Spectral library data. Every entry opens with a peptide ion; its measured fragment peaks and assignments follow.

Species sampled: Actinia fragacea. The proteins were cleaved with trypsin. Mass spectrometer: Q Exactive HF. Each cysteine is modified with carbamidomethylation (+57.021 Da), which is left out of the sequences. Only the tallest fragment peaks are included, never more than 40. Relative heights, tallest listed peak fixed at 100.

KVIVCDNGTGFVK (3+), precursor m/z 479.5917
{110.071, 6}
{116.016, 7}
{120.081, 17} "imm(F)"
{129.102, 43} "y1-H2O"
{130.086, 13} "y1-NH3"
{133.043, 25} "imm(C(cam))"
{136.075, 81}
{147.112, 24} "y1"
{159.091, 9}
{179.048, 9}
{183.149, 11}
{185.164, 8}
{197.164, 7}
{213.159, 6}
{233.091, 13}
{246.180, 12} "y2"
{250.118, 6}
{261.086, 6}
{261.155, 14}
{276.065, 6}
{276.100, 100}
{278.113, 17}
{323.243, 6} "b3-H2O"
{341.254, 19} "b3"
{412.326, 6} "a4"
{440.322, 20} "b4"
{447.234, 14}
{450.269, 18} "y4"
{457.348, 5}
{518.271, 10}
{551.317, 6} "y5"
{608.337, 14} "y6"
{631.366, 7}
{681.332, 17}
{705.355, 6} "y7-NH3"
{778.348, 7}
{795.375, 11}
{820.382, 10} "y8-NH3"
{837.407, 5} "y8"
{845.471, 9}
P(correct): 99%

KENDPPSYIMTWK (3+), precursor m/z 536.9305
{101.071, 15}
{110.071, 34}
{120.081, 65}
{129.102, 55} "y1-H2O"
{130.086, 23} "y1-NH3"
{136.075, 100} "imm(Y)"
{145.097, 30}
{147.112, 48} "y1"
{157.097, 14}
{159.091, 29} "imm(W)"
{173.092, 18}
{175.118, 22}
{185.091, 19}
{185.165, 14}
{186.123, 51}
{187.144, 14}
{199.180, 15}
{201.123, 13}
{214.118, 19}
{244.107, 16} "b4++"
{249.159, 24}
{260.196, 19}
{277.118, 14}
{294.180, 18}
{333.191, 15} "y2"
{428.259, 19}
{434.240, 16} "y3"
{441.207, 13}
{487.213, 37} "b4"
{518.294, 14}
{519.299, 14}
{565.278, 27} "y4"
{611.325, 16}
{642.367, 23}
{656.388, 13}
{678.361, 15} "y5"
{697.458, 13}
{774.419, 13}
{860.522, 35}
{899.491, 16}
P(correct): 99%

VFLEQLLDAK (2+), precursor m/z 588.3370
{101.071, 10} "imm(Q)"
{110.071, 13}
{120.081, 100} "imm(F)"
{129.102, 19} "y1-H2O"
{133.043, 9}
{136.075, 17}
{143.117, 7}
{147.112, 15} "y1"
{173.128, 8}
{175.119, 19}
{183.148, 8}
{185.091, 8}
{199.180, 7}
{201.123, 7} "y2-NH3"
{210.312, 15}
{211.143, 8}
{215.138, 8} "internal LE-CO"
{218.149, 18} "y2"
{219.148, 54} "a2"
{229.118, 8} "internal LD"
{230.095, 9}
{233.164, 12}
{243.134, 8} "internal LE"
{247.143, 31} "b2"
{258.090, 20}
{333.176, 13} "y3"
{360.121, 8}
{371.194, 14} "internal LEQ"
{446.260, 13} "y4"
{475.215, 13}
{484.274, 7} "internal LEQL"
{531.760, 12}
{559.341, 9} "y5"
{658.364, 38}
{687.400, 9} "y6"
{805.430, 24}
{816.444, 24} "y7"
{929.525, 33} "y8"
{965.463, 25}
{1076.583, 8}
P(correct): 99%

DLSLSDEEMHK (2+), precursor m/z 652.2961
{102.055, 10} "imm(E)"
{104.053, 7} "imm(M)"
{110.071, 23} "imm(H)"
{120.081, 20}
{129.102, 20} "y1-H2O"
{130.086, 9} "y1-NH3"
{133.060, 6}
{136.076, 9}
{147.112, 16} "y1"
{173.128, 22}
{175.119, 7}
{185.055, 7}
{201.123, 100} "a2"
{203.121, 9}
{229.118, 38} "b2"
{244.165, 8}
{246.155, 7}
{256.092, 13}
{284.171, 19} "y2"
{285.134, 8}
{288.153, 6} "a3"
{298.139, 28} "b3-H2O"
{316.149, 22} "b3"
{385.150, 9}
{403.161, 12}
{415.210, 6} "y3"
{474.233, 6}
{501.281, 15}
{673.295, 9} "y5"
{700.355, 11}
{716.412, 7}
{788.320, 13} "y6"
{789.388, 7}
{829.487, 12}
{855.440, 8}
{875.353, 59} "y7"
{900.528, 9}
{988.437, 20} "y8"
{1057.465, 7} "y9-H2O"
{1075.469, 47} "y9"
P(correct): 99%

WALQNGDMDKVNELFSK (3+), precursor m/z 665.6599
{101.071, 33} "imm(Q)"
{120.081, 24} "imm(F)"
{129.102, 33} "y1-H2O"
{130.065, 37}
{132.080, 19}
{147.112, 26} "y1"
{157.133, 40}
{158.096, 16}
{159.091, 100} "imm(W)"
{170.059, 49}
{183.149, 18}
{185.128, 22}
{201.122, 14}
{213.102, 16}
{230.128, 31} "a2"
{234.144, 35} "y2"
{241.096, 24}
{242.149, 25}
{258.123, 44} "b2"
{313.186, 15} "internal ALQ"
{381.212, 22} "y3"
{533.291, 16}
{561.297, 22}
{564.299, 16}
{564.799, 16}
{662.333, 25}
{674.382, 19}
{737.380, 20} "y6"
{748.851, 17} "y13++"
{775.417, 28}
{804.370, 25} "y14-NH3++"
{836.447, 17} "y7"
{844.488, 14}
{869.424, 20} "y15++"
{869.925, 24} "y15++ M+1"
{888.499, 16}
{891.456, 21}
{904.943, 19} "y16++"
{1017.543, 24}
{1145.583, 22}
P(correct): 99%